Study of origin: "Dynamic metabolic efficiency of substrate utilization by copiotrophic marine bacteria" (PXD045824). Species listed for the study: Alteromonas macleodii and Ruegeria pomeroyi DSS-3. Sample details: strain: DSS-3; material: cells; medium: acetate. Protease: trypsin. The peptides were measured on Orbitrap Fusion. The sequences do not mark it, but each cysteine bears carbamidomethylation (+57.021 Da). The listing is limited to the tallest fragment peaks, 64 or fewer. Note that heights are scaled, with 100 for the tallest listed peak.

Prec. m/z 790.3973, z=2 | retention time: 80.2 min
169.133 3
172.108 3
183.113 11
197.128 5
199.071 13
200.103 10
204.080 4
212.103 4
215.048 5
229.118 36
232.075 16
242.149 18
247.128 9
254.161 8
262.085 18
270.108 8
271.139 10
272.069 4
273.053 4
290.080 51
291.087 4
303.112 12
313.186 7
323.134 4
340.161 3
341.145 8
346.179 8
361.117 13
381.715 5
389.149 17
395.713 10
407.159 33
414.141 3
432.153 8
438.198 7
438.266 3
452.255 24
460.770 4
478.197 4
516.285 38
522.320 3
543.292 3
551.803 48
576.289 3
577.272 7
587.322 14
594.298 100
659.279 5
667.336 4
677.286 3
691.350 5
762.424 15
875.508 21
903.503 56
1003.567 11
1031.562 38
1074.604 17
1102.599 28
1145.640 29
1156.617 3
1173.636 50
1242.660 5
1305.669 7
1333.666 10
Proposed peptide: RPPAGDPVIQAACEV
ID confidence: secure, 99%
Mods: only the fixed ones; Chemical formula: C67H110N20O22S; Theoretical neutral mass: 1578.7824 Da; Error: -1.5 ppm; Intensity explained: 91%; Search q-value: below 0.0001; From protein: Uncharacterized protein (SPO1808, Q5LSG0); Residues: 169-183; Species: Ruegeria pomeroyi
Ion assignments: internal PV-CO at 169.133 | internal QA-CO at 172.108 | internal PV at 197.128 | internal QA at 200.103 | internal AC-CO at 204.080 | y2-H2O at 229.118 | internal AC at 232.075 | internal IQ at 242.149 | y2 at 247.128 | b2 at 254.161 | internal CE-CO at 262.085 | internal GDP at 270.108 | internal QAA at 271.139 | internal CE-H2O at 272.069 | internal CE at 290.080 | internal AAC at 303.112 | internal IQA at 313.186 | internal PAGD at 341.145 | b7++ at 346.179 | internal ACE at 361.117 | y3-H2O at 389.149 | b8++ at 395.713 | y3 at 407.159 | internal AACE at 432.153 | internal PPAGD at 438.198 | b9++ at 452.255 | y4 at 478.197 | b10++ at 516.285 | b11-NH3++ at 543.292 | b11++ at 551.803 | b6-H2O at 576.289 | b6-NH3 at 577.272 | b12++ at 587.322 | b6 at 594.298 | y6-H2O at 659.279 | b13++ at 667.336 | y6 at 677.286 | b7 at 691.350 | a9 at 875.508 | b9 at 903.503 | a10 at 1003.567 | b10 at 1031.562 | a11 at 1074.604 | b11 at 1102.599 | a12 at 1145.640 | b12-NH3 at 1156.617 | b12 at 1173.636 | a13 at 1305.669 | b13 at 1333.666